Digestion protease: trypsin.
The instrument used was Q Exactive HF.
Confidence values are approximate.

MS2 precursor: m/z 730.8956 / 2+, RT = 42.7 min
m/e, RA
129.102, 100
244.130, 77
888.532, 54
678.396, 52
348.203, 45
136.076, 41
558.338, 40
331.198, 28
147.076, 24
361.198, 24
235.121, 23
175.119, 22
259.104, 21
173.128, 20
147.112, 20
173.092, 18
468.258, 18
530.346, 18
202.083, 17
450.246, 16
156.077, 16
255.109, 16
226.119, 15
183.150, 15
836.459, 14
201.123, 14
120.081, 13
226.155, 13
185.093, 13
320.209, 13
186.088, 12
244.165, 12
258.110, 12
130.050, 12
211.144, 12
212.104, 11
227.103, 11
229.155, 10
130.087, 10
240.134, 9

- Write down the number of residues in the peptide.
  The peptide has 14 residues.

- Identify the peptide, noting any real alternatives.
  - SNGQSVPIPIHPSK 0.98

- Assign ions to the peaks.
  129.102 -> y1-H2O+, 130.087 -> y1-NH3+, 147.112 -> y1+, 202.083 -> b2+, 259.104 -> b3+, 331.198 -> y3+, 348.203 -> int(PIH), 450.246 -> y4-H2O+, 468.258 -> y4+, 558.338 -> int(PIPIH), 678.396 -> y6+, 888.532 -> y8+